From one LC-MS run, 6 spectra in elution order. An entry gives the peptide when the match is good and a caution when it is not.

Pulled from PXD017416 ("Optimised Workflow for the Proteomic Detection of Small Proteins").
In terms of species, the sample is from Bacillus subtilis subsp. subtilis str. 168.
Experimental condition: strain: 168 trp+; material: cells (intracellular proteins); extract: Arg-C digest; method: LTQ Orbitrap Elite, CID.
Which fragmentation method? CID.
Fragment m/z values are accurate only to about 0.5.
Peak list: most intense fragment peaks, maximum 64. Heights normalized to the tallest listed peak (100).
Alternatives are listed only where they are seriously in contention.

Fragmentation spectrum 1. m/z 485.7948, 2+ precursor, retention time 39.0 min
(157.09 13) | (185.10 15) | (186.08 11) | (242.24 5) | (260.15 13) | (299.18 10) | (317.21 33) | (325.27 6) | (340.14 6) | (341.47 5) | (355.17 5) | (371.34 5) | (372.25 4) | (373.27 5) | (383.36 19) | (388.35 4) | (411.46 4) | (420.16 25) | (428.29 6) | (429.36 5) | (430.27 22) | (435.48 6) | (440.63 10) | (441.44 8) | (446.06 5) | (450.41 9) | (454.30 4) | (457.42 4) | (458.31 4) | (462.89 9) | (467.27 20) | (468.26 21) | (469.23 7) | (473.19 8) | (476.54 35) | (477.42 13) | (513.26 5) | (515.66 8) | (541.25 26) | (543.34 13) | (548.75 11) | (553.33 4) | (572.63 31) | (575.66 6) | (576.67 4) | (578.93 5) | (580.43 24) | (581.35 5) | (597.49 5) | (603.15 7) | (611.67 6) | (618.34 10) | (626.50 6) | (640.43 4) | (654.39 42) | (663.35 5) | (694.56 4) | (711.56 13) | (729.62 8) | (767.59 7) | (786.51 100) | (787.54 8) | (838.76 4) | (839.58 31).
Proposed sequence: ALGGEIIGKL
Estimated probability: 99%
Peaks accounted for:
(157.09 13) (a2) | (185.10 15) (b2) | (186.08 11) (unknown) | (242.24 5) (unknown) | (260.15 13) (y2) | (299.18 10) (b4) | (317.21 33) (y3) | (325.27 6) (unknown) | (340.14 6) (unknown) | (341.47 5) (unknown) | (355.17 5) (unknown) | (371.34 5) (unknown) | (372.25 4) (unknown) | (373.27 5) (unknown) | (383.36 19) (unknown) | (388.35 4) (unknown) | (411.46 4) (unknown) | (420.16 25) (unknown) | (428.29 6) (b5) | (429.36 5) (unknown) | (430.27 22) (y4) | (435.48 6) (unknown) | (440.63 10) (unknown) | (441.44 8) (unknown) | (446.06 5) (unknown) | (450.41 9) (y9^2+) | (454.30 4) (unknown) | (457.42 4) (unknown) | (458.31 4) (unknown) | (462.89 9) (unknown) | (467.27 20) (unknown) | (468.26 21) (unknown) | (469.23 7) (unknown) | (473.19 8) (unknown) | (476.54 35) (prec-H2O^2+) | (477.42 13) (unknown) | (513.26 5) (a6) | (515.66 8) (unknown) | (541.25 26) (b6) | (543.34 13) (y5) | (548.75 11) (unknown) | (553.33 4) (unknown) | (572.63 31) (unknown) | (575.66 6) (unknown) | (576.67 4) (unknown) | (578.93 5) (unknown) | (580.43 24) (unknown) | (581.35 5) (unknown) | (597.49 5) (unknown) | (603.15 7) (unknown) | (611.67 6) (unknown) | (618.34 10) (unknown) | (626.50 6) (unknown) | (640.43 4) (unknown) | (654.39 42) (b7) | (663.35 5) (unknown) | (694.56 4) (unknown) | (711.56 13) (unknown) | (729.62 8) (unknown) | (767.59 7) (unknown) | (786.51 100) (y8) | (787.54 8) (y8 isotope) | (838.76 4) (unknown) | (839.58 31) (b9).

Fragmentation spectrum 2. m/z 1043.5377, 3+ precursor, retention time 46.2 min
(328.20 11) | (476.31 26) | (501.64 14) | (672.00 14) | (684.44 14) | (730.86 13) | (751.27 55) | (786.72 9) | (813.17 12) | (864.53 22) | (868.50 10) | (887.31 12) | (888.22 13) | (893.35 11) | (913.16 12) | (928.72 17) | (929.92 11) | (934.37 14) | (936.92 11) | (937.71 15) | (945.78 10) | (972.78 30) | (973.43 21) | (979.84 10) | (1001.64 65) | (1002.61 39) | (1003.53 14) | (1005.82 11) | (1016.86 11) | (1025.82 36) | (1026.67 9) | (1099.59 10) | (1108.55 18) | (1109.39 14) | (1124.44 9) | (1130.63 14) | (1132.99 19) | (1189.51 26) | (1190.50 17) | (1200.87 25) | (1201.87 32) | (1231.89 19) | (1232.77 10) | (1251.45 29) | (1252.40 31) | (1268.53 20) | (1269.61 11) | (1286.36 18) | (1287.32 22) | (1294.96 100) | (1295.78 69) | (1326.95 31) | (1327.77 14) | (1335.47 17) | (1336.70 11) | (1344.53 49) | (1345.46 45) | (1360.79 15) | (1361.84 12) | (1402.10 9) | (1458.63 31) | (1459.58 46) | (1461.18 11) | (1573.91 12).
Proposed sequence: IVDIVSTGQTLKEN[+0.9840]GLVETEHIC[+57.0215]DITSR
Estimated probability: 85%
Peaks accounted for:
(328.20 11) (b3) | (476.31 26) (y4) | (501.64 14) (unknown) | (672.00 14) (unknown) | (684.44 14) (unknown) | (730.86 13) (unknown) | (751.27 55) (y6) | (786.72 9) (unknown) | (813.17 12) (unknown) | (864.53 22) (y7) | (868.50 10) (unknown) | (887.31 12) (unknown) | (888.22 13) (unknown) | (893.35 11) (unknown) | (913.16 12) (unknown) | (928.72 17) (unknown) | (929.92 11) (unknown) | (934.37 14) (unknown) | (936.92 11) (unknown) | (937.71 15) (y16^2+) | (945.78 10) (unknown) | (972.78 30) (unknown) | (973.43 21) (unknown) | (979.84 10) (unknown) | (1001.64 65) (y8 or y17^2+) | (1002.61 39) (unknown) | (1003.53 14) (unknown) | (1005.82 11) (unknown) | (1016.86 11) (unknown) | (1025.82 36) (unknown) | (1026.67 9) (unknown) | (1099.59 10) (unknown) | (1108.55 18) (y19^2+) | (1109.39 14) (unknown) | (1124.44 9) (unknown) | (1130.63 14) (y9) | (1132.99 19) (unknown) | (1189.51 26) (unknown) | (1190.50 17) (unknown) | (1200.87 25) (unknown) | (1201.87 32) (unknown) | (1231.89 19) (unknown) | (1232.77 10) (unknown) | (1251.45 29) (unknown) | (1252.40 31) (unknown) | (1268.53 20) (unknown) | (1269.61 11) (unknown) | (1286.36 18) (y23-H2O^2+) | (1287.32 22) (unknown) | (1294.96 100) (y23^2+) | (1295.78 69) (unknown) | (1326.95 31) (b24^2+) | (1327.77 14) (unknown) | (1335.47 17) (unknown) | (1336.70 11) (unknown) | (1344.53 49) (y24^2+) | (1345.46 45) (unknown) | (1360.79 15) (y11) | (1361.84 12) (y11 isotope) | (1402.10 9) (unknown) | (1458.63 31) (y26^2+) | (1459.58 46) (y12) | (1461.18 11) (unknown) | (1573.91 12) (unknown).

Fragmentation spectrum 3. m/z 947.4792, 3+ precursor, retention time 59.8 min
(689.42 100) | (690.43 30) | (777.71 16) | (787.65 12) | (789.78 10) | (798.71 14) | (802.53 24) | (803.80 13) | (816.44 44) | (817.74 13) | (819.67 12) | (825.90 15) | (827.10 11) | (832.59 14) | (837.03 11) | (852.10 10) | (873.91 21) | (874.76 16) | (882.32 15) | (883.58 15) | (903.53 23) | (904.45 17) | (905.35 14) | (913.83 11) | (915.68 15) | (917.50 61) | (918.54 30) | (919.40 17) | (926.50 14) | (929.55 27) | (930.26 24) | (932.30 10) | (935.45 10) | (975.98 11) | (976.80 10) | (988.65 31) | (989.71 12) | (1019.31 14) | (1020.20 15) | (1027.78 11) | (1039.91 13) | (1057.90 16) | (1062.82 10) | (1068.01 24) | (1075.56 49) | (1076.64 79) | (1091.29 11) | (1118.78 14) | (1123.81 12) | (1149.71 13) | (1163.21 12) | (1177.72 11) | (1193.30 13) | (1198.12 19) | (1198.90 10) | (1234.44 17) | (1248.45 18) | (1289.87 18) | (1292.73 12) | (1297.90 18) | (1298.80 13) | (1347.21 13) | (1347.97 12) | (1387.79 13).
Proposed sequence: FN[+0.9840]EEAAKLGDVNVYTISADLPFAQAR
Estimated probability: 35%
Runners-up: FNEEAAKLGDVN[+0.9840]VYTISADLPFAQAR, 35%; FNEEAAKLGDVNVYTISADLPFAQAR isolated at M+1, 20%
Peaks accounted for (top candidate):
(689.42 100) (y6) | (690.43 30) (y6 isotope) | (777.71 16) (unknown) | (787.65 12) (unknown) | (789.78 10) (unknown) | (798.71 14) (unknown) | (802.53 24) (y7) | (803.80 13) (unknown) | (816.44 44) (unknown) | (817.74 13) (unknown) | (819.67 12) (unknown) | (825.90 15) (unknown) | (827.10 11) (unknown) | (832.59 14) (unknown) | (837.03 11) (unknown) | (852.10 10) (unknown) | (873.91 21) (unknown) | (874.76 16) (unknown) | (882.32 15) (unknown) | (883.58 15) (unknown) | (903.53 23) (unknown) | (904.45 17) (unknown) | (905.35 14) (unknown) | (913.83 11) (unknown) | (915.68 15) (unknown) | (917.50 61) (y8) | (918.54 30) (y8 isotope) | (919.40 17) (unknown) | (926.50 14) (unknown) | (929.55 27) (unknown) | (930.26 24) (unknown) | (932.30 10) (unknown) | (935.45 10) (unknown) | (975.98 11) (unknown) | (976.80 10) (unknown) | (988.65 31) (y9) | (989.71 12) (y9 isotope) | (1019.31 14) (unknown) | (1020.20 15) (b19^2+) | (1027.78 11) (unknown) | (1039.91 13) (unknown) | (1057.90 16) (unknown) | (1062.82 10) (unknown) | (1068.01 24) (unknown) | (1075.56 49) (y10) | (1076.64 79) (b10 or b20^2+) | (1091.29 11) (unknown) | (1118.78 14) (unknown) | (1123.81 12) (unknown) | (1149.71 13) (unknown) | (1163.21 12) (unknown) | (1177.72 11) (unknown) | (1193.30 13) (unknown) | (1198.12 19) (unknown) | (1198.90 10) (unknown) | (1234.44 17) (b23^2+) | (1248.45 18) (unknown) | (1289.87 18) (unknown) | (1292.73 12) (unknown) | (1297.90 18) (unknown) | (1298.80 13) (unknown) | (1347.21 13) (y25^2+) | (1347.97 12) (unknown) | (1387.79 13) (unknown).

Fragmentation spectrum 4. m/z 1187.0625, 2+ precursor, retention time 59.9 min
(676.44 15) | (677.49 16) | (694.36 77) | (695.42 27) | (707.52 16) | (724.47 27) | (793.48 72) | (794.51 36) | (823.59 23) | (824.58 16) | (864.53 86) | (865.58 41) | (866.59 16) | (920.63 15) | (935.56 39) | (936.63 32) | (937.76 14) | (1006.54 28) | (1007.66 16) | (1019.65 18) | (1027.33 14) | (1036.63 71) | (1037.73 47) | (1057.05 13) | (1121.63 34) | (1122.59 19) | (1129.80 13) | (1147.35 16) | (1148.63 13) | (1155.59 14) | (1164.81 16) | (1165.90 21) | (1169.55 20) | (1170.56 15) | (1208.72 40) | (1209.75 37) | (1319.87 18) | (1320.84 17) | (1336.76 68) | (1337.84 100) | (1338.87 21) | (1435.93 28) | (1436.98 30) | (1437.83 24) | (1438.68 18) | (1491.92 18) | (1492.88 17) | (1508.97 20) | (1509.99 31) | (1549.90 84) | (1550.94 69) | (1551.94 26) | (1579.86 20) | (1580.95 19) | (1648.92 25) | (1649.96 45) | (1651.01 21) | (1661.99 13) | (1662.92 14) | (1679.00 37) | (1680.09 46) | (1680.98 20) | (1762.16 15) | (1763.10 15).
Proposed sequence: DGFYQIVNVQSDAAAVQEFDR isolated at M+1
Estimated probability: 65%
Runners-up: DGFYQIVNVQ[+0.9840]SDAAAVQEFDR, 15%; DGFYQIVN[+0.9840]VQSDAAAVQEFDR, 5%
Peaks accounted for (top candidate):
(676.44 15) (y5-H2O) | (677.49 16) (y5-NH3) | (694.36 77) (y5) | (695.42 27) (y5 isotope) | (707.52 16) (b6-NH3) | (724.47 27) (b6) | (793.48 72) (y6) | (794.51 36) (y6 isotope) | (823.59 23) (b7) | (824.58 16) (unknown) | (864.53 86) (y7) | (865.58 41) (y7 isotope) | (866.59 16) (unknown) | (920.63 15) (b8-NH3) | (935.56 39) (y8) | (936.63 32) (unknown) | (937.76 14) (unknown) | (1006.54 28) (y9) | (1007.66 16) (y9 isotope) | (1019.65 18) (b9-NH3) | (1027.33 14) (y18^2+) | (1036.63 71) (b9) | (1037.73 47) (b9 isotope) | (1057.05 13) (unknown) | (1121.63 34) (y10) | (1122.59 19) (y10 isotope) | (1129.80 13) (unknown) | (1147.35 16) (unknown) | (1148.63 13) (unknown) | (1155.59 14) (unknown) | (1164.81 16) (b10) | (1165.90 21) (unknown) | (1169.55 20) (unknown) | (1170.56 15) (unknown) | (1208.72 40) (y11) | (1209.75 37) (y11 isotope) | (1319.87 18) (unknown) | (1320.84 17) (unknown) | (1336.76 68) (y12) | (1337.84 100) (unknown) | (1338.87 21) (unknown) | (1435.93 28) (y13) | (1436.98 30) (y13 isotope) | (1437.83 24) (unknown) | (1438.68 18) (unknown) | (1491.92 18) (unknown) | (1492.88 17) (unknown) | (1508.97 20) (unknown) | (1509.99 31) (unknown) | (1549.90 84) (y14) | (1550.94 69) (y14 isotope) | (1551.94 26) (unknown) | (1579.86 20) (b15) | (1580.95 19) (b15 isotope) | (1648.92 25) (y15) | (1649.96 45) (unknown) | (1651.01 21) (unknown) | (1661.99 13) (unknown) | (1662.92 14) (unknown) | (1679.00 37) (b16) | (1680.09 46) (b16 isotope) | (1680.98 20) (unknown) | (1762.16 15) (unknown) | (1763.10 15) (unknown).

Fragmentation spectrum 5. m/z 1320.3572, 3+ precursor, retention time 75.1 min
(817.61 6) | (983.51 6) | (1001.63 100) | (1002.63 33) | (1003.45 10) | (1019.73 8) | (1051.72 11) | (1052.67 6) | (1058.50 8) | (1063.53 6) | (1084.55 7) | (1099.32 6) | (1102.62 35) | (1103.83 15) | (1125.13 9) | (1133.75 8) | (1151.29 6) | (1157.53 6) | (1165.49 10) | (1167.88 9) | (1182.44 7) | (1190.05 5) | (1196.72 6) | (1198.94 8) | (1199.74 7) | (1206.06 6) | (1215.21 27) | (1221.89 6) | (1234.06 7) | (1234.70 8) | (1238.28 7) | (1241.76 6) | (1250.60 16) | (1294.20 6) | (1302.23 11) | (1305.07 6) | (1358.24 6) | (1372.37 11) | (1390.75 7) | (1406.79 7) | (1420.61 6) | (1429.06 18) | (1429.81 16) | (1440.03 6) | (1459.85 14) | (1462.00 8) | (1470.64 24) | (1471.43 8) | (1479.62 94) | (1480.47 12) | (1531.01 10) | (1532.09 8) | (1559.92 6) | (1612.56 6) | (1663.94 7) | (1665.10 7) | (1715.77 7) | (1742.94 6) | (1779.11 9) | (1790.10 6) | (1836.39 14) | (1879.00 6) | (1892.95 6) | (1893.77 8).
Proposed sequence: VTGHLLGVEIPN[+0.9840]PSMISEEVIIVAEDLTPSDTAQLNR
Estimated probability: 50%
Runners-up: VTGHLLGVEIPNPSMISEEVIIVAEDLTPSDTAQLNR isolated at M+1, 20%
Deamidation and a 13C precursor both add about 1 Da.
Peaks accounted for (top candidate):
(817.61 6) (y7) | (983.51 6) (y9-H2O) | (1001.63 100) (y9) | (1002.63 33) (y9 isotope) | (1003.45 10) (unknown) | (1019.73 8) (b10) | (1051.72 11) (unknown) | (1052.67 6) (unknown) | (1058.50 8) (unknown) | (1063.53 6) (unknown) | (1084.55 7) (y10-H2O) | (1099.32 6) (unknown) | (1102.62 35) (y10) | (1103.83 15) (unknown) | (1125.13 9) (unknown) | (1133.75 8) (unknown) | (1151.29 6) (unknown) | (1157.53 6) (unknown) | (1165.49 10) (b22^2+) | (1167.88 9) (unknown) | (1182.44 7) (unknown) | (1190.05 5) (unknown) | (1196.72 6) (unknown) | (1198.94 8) (unknown) | (1199.74 7) (unknown) | (1206.06 6) (unknown) | (1215.21 27) (b23^2+) | (1221.89 6) (unknown) | (1234.06 7) (unknown) | (1234.70 8) (unknown) | (1238.28 7) (unknown) | (1241.76 6) (b24-H2O^2+) | (1250.60 16) (b24^2+) | (1294.20 6) (unknown) | (1302.23 11) (unknown) | (1305.07 6) (unknown) | (1358.24 6) (unknown) | (1372.37 11) (unknown) | (1390.75 7) (unknown) | (1406.79 7) (unknown) | (1420.61 6) (unknown) | (1429.06 18) (unknown) | (1429.81 16) (unknown) | (1440.03 6) (unknown) | (1459.85 14) (y13) | (1462.00 8) (unknown) | (1470.64 24) (unknown) | (1471.43 8) (unknown) | (1479.62 94) (b28^2+) | (1480.47 12) (unknown) | (1531.01 10) (y14) | (1532.09 8) (y14 isotope) | (1559.92 6) (unknown) | (1612.56 6) (unknown) | (1663.94 7) (unknown) | (1665.10 7) (unknown) | (1715.77 7) (unknown) | (1742.94 6) (y16) | (1779.11 9) (unknown) | (1790.10 6) (unknown) | (1836.39 14) (b35^2+) | (1879.00 6) (unknown) | (1892.95 6) (unknown) | (1893.77 8) (unknown).

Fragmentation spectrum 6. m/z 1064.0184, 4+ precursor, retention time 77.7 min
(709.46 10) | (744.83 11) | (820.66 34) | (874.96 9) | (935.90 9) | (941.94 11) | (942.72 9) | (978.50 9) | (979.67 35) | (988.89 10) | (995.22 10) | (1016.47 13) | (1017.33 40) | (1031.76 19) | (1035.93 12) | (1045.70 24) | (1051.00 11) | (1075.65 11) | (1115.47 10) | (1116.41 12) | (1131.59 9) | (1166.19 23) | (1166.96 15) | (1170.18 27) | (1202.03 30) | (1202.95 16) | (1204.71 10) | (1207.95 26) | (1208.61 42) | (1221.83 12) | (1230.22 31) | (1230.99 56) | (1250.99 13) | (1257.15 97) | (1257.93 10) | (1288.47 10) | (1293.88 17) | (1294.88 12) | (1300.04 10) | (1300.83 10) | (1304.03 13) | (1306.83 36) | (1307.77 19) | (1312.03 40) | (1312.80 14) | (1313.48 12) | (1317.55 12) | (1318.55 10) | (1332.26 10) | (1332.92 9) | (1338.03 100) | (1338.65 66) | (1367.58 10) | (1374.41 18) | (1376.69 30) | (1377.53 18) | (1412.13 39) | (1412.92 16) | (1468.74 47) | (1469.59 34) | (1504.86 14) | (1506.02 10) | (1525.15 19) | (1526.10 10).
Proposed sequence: no peptide assigned